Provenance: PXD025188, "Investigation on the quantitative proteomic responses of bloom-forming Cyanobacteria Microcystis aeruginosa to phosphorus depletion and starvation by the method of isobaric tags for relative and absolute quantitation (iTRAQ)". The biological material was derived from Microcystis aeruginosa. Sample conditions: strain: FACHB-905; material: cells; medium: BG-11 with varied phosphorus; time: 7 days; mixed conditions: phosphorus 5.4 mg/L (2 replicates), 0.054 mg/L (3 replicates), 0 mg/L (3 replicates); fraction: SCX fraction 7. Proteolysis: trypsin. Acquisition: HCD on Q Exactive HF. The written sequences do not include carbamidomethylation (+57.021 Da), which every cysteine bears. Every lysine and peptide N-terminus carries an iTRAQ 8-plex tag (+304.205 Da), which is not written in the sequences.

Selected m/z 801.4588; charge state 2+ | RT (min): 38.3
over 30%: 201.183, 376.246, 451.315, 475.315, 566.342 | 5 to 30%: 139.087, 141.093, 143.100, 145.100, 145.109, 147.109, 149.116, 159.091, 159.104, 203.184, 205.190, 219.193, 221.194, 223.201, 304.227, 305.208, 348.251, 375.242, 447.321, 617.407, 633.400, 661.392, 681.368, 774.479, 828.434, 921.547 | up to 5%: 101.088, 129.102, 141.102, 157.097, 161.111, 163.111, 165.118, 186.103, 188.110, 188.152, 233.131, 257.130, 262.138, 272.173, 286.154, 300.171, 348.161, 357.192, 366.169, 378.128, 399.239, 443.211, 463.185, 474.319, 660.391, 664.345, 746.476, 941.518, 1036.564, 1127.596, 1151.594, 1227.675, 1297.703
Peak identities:
159.091 imm. W
272.173 int WL-CO
286.154 int VW
300.171 int WL
305.208 tag ion
348.251 a1
376.246 b1
378.128 int FN[Deamidated]D
399.239 int VWL
447.321 a2
451.315 y1
475.315 b2
566.342 y2
633.400 a3
661.392 b3
664.345 y3-NH3
681.368 y3
746.476 a4
774.479 b4
828.434 y4
921.547 b5
941.518 y5
1036.564 b6
1127.596 y6
1151.594 b7
Assignment: AVWLFN[Deamidated]DK
Confidence in the match: almost certain
Modifications: deamidation on N6
Elemental formula: C62[13C]14H116N16[15N]2O19
Error: -2.7 ppm
Explained intensity: 56%
Bond coverage: 7 of 7
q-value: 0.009
Protein match: Uncharacterized protein (MAE_45800, B0JUF4)
Measured neutral mass: 1600.903 Da
Order not fixed by the main ion series: none